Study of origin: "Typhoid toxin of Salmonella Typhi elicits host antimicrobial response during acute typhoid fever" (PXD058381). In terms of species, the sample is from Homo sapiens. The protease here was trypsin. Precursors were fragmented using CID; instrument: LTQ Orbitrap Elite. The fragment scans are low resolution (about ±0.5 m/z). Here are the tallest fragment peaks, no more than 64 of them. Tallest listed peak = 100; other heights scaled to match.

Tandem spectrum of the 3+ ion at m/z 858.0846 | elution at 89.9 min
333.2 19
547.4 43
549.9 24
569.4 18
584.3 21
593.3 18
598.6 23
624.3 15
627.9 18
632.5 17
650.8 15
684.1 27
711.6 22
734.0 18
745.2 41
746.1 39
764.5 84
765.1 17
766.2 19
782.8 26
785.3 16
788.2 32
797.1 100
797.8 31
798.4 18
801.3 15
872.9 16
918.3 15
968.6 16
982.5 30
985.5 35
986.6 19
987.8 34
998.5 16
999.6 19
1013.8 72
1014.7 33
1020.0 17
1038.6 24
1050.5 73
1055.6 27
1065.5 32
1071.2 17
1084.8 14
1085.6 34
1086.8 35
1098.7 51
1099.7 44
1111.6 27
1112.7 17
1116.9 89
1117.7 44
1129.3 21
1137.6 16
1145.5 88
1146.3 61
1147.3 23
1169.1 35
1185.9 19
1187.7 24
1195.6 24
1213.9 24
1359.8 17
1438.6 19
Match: (+27.99)-GMTRPLSTLISSSQSC(+57.02)QYTLDAK
Certainty: fairly high, 85%
Other candidates: none found
Mods: formylation on the N-terminus and carbamidomethylation on C16; Calculated mass: 2571.2309 Da; Mass error: +0.4 ppm; Explained intensity: 35%; Bonds covered: 11 of 22; Neutral mass: 2571.232 Da; Residues whose order the peaks leave open: G1-R4, P5-L9, C16-Y18, T19-L20, D21-A22
Peak identities: 333.2: y3, 547.4: y5, 549.9: b10^2, 584.3: b11-H2O^2, 593.3: b11^2, 627.9: b12-H2O^2, 650.8: y11^2, 788.2: b15^2, 968.6: b9-NH3, 985.5: b9, 986.6: b9 13C, 998.5: y8, 1013.8: b18^2, 1050.5: y19^2, 1085.6: y9, 1098.7: b10, 1099.7: b10 13C, 1111.6: b20-H2O^2, 1169.1: b21-H2O^2, 1195.6: y10-H2O, 1213.9: b22^2, 1359.8: b13